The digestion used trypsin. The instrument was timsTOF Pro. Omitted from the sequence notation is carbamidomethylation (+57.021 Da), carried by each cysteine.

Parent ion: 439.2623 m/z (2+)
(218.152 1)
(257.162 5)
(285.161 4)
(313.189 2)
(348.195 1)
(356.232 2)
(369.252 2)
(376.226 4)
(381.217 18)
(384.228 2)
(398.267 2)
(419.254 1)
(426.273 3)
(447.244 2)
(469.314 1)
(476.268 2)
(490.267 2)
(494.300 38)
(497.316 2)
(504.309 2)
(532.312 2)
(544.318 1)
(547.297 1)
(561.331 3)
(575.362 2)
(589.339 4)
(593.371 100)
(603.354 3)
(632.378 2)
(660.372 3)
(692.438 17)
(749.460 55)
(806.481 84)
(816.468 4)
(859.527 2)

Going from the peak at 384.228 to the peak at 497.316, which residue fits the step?
The two peaks differ by 113.088; this matches leucine or isoleucine (L/I), residue mass 113.084.

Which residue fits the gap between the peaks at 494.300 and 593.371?
gap=99.071; residue=valine (V); residue mass=99.068

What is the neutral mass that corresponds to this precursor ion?
876.510 Da [(m/z − 1.00728) × 2].

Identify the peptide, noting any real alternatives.
AGGVVLYAK (high)

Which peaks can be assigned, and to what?
y2 at 218.152, y3 at 381.217, y4 at 494.300, y5 at 593.371, y6 at 692.438, y7 at 749.460, y8 at 806.481, b4 at 285.161, b5 at 384.228, b6 at 497.316, b7 at 660.372, a4 at 257.162, a5 at 356.232, a6 at 469.314, a7 at 632.378, GGVV internal at 313.189, LYA internal at 348.195, GVVL internal at 369.252, VLY internal at 376.226

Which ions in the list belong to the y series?
y2, y3, y4, y5, y6, y7 and y8.

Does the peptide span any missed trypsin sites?
No, none.

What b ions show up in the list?
b4, b5, b6 and b7.

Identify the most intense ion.
That peak, m/z 593.371, is y5: the last 5 residues (VLYAK), charge 1+.